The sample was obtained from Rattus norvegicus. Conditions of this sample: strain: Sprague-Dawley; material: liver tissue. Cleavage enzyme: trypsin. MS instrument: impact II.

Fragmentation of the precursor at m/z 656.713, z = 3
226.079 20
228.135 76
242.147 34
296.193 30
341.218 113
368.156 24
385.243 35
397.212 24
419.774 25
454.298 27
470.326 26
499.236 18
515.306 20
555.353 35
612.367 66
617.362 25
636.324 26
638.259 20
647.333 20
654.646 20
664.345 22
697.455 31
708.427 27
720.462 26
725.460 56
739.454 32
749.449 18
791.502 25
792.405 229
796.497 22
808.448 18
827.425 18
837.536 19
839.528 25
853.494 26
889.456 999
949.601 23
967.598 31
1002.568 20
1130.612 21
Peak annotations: y6 (792.405); y7 +P (889.456); y9 +QL (1130.612); b2 +LN (228.135); b3 +L (341.218); b4 +L (454.298); b5 +T (555.353); b6 +G (612.367); b7 +L (725.460); b7-17 (708.427); int(LLTG) (385.243)
Leading candidate: LNLLTGLLQLPPELMFR (prob. 0.99)
Mods: none | Calculated mass: 1967.1278 Da | Cleavages seen: 9 of 16 | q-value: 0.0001 | Neutral mass: 1967.117 Da | Order taken from the database: L1-N2, Q9-L10, P12-R17